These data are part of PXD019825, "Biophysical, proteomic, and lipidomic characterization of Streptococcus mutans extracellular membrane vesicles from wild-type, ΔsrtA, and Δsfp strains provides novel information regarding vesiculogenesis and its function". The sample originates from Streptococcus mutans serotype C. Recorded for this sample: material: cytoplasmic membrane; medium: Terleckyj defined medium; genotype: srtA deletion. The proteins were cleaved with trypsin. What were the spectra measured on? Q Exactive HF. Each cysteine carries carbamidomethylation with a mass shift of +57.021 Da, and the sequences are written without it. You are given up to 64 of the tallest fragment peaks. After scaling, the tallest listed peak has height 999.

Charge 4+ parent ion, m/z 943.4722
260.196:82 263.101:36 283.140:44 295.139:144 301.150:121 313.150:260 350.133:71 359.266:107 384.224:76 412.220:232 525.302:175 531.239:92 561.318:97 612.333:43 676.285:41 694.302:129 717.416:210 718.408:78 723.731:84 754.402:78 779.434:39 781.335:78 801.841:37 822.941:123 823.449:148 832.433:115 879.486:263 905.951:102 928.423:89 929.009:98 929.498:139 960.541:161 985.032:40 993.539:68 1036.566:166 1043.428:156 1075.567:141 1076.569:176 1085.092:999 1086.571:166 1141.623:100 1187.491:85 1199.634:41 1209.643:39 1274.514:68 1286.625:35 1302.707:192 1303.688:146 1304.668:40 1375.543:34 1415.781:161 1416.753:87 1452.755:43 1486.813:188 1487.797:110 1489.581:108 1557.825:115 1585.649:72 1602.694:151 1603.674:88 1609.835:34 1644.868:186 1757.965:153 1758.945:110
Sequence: GDKTEYSFDSGSTNLPSQVLSAALNLDKDGVSDVIK (prob. 0.99)
Modifications: none
Error: +1.7 ppm
Bond coverage: 26 of 35
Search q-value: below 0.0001
From protein: Foldase protein PrsA (prsA, Q8CVC6)
Position in protein: 184-219
Observed mass: 3769.860 Da
Stretches of unproven order: G1-K3, T4-E5, S10-G11, S17-Q18, N25-L26, G30-V31, S32-D33, I35-K36
Fragment assignments:
260.196 82 y_2+
263.101 36 int(FD)
283.140 44 b_3-H2O+
295.139 144 int(PSQ-H2O)
301.150 121 b_3+
313.150 260 int(PSQ)
350.133 71 int(SFD)
359.266 107 y_3+
384.224 76 n/a
412.220 232 int(NLPS)
525.302 175 int(PSQVL)
531.239 92 b_5+
561.318 97 y_5+
612.333 43 int(PSQVLS)
676.285 41 b_6-H2O+
694.302 129 b_6+
717.416 210 y_7+
718.408 78 n/a
723.731 84 y_21+++
754.402 78 n/a
779.434 39 y_15++
781.335 78 b_7+
801.841 37 b_15++
822.941 123 y_16++
823.449 148 y_16++ isotope
832.433 115 y_8+
879.486 263 y_17++
905.951 102 n/a
928.423 89 b_8+
929.009 98 y_18++
929.498 139 n/a
960.541 161 y_9+
985.032 40 n/a
993.539 68 n/a
1036.566 166 y_20++
1043.428 156 b_9+
1075.567 141 y_10+
1076.569 176 y_21-NH3++
1085.092 999 y_21++
1086.571 166 n/a
1141.623 100 y_22++
1187.491 85 b_11+
1199.634 41 n/a
1209.643 39 n/a
1274.514 68 b_12+
1286.625 35 n/a
1302.707 192 y_12+
1303.688 146 n/a
1304.668 40 n/a
1375.543 34 b_13+
1415.781 161 y_13+
1416.753 87 n/a
1452.755 43 n/a
1486.813 188 y_14+
1487.797 110 n/a
1489.581 108 b_14+
1557.825 115 y_15+
1585.649 72 b_15-NH3+
1602.694 151 b_15+
1603.674 88 n/a
1609.835 34 n/a
1644.868 186 y_16+
1757.965 153 y_17+
1758.945 110 n/a